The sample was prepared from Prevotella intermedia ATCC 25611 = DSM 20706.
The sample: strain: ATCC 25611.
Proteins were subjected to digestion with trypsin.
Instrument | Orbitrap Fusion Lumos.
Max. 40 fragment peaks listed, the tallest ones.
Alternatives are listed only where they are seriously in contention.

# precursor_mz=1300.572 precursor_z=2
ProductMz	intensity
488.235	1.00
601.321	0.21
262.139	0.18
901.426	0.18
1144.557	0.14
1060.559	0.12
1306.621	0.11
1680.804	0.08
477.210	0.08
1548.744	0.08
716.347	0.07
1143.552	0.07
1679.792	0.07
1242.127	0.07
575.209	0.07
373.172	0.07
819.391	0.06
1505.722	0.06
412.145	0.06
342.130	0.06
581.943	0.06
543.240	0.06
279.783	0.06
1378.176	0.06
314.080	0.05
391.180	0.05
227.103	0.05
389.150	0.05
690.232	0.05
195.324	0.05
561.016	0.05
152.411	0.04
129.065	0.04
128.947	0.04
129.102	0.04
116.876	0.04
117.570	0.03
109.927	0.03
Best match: GAANYDDDVMELYLEGQDIPEDK (high)
Modified residues: none | Molecular formula: C111H166N26O44S | Calculated mass: 2599.1272 Da | Intensity explained: 69% | Backbone bonds with an ion: 12 of 22 | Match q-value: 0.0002 | Protein: Elongation factor G (fusA, A0A0S3UJJ2) | Organism: Prevotella intermedia | Observed mass: 2599.129 Da | Termini: one end was not made by the enzyme | Residues the ladder does not order: G1-A2, A3-Y5, D6-V9, E11-L12, L14-E15, G16-Q17, D22-K23
Labelled peaks: 129.065 [b_2], 129.102 [y_1-18], 227.103 [internal PE], 262.139 [y_2], 342.130 [internal PED], 373.172 [y_3-18], 391.180 [y_3], 477.210 [b_5], 488.235 [y_4], 575.209 [b_6-17], 601.321 [y_5], 690.232 [b_7-17], 716.347 [y_6], 901.426 [y_8], 1143.552 [y_10], 1306.621 [y_11], 1548.744 [y_13], 1679.792 [y_14], 1680.804 [y_14 13C]